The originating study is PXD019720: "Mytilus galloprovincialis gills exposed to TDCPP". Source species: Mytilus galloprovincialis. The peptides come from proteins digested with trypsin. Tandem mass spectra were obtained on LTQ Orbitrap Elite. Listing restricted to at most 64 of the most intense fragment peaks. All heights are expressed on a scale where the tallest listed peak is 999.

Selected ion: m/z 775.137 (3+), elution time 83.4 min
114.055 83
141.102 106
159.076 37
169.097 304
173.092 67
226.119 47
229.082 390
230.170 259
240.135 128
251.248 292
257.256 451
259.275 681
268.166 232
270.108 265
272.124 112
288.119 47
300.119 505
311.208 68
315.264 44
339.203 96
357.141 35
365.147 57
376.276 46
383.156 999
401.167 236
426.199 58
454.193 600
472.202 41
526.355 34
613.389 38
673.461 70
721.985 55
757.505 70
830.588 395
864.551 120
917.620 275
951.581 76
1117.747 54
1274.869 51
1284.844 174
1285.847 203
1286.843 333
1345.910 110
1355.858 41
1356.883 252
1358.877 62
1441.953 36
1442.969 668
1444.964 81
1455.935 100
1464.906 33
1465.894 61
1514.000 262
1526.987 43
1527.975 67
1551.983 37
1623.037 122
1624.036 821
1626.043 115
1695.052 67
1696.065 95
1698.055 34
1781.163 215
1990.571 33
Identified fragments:
114.055: b1
141.102: internal-AP-CO
169.097: internal-AP
173.092: internal-AT
229.082: b2
230.170: whole tag
240.135: internal-AAP
268.166: internal-PAV
270.108: internal-DAT-H2O
272.124: a3
288.119: internal-DAT
300.119: b3
339.203: internal-APAV
376.276: y1
383.156: b4-H2O
401.167: b4
454.193: b5-H2O
472.202: b5
526.355: internal-PAK(tmt)
613.389: internal-PAK(tmt)S
673.461: y6²⁺
721.985: y7²⁺
757.505: y8²⁺
830.588: y3
917.620: y4
1274.869: y5
1345.910: y6
1442.969: y7
1514.000: y8
1781.163: y11
Candidate peptides:
- (ac)-ADATAAPAVAPAK(tmt)SPK(tmt)K(tmt) (99%)
Mods: acetylation on the N-terminus, a TMT 6/10/11-plex tag on K13, a TMT 6/10/11-plex tag on K16 and a TMT 6/10/11-plex tag on K17; Formula: C96[13C]12H182N23[15N]3O29; Explained intensity: 58%; Bond coverage: 13 of 16; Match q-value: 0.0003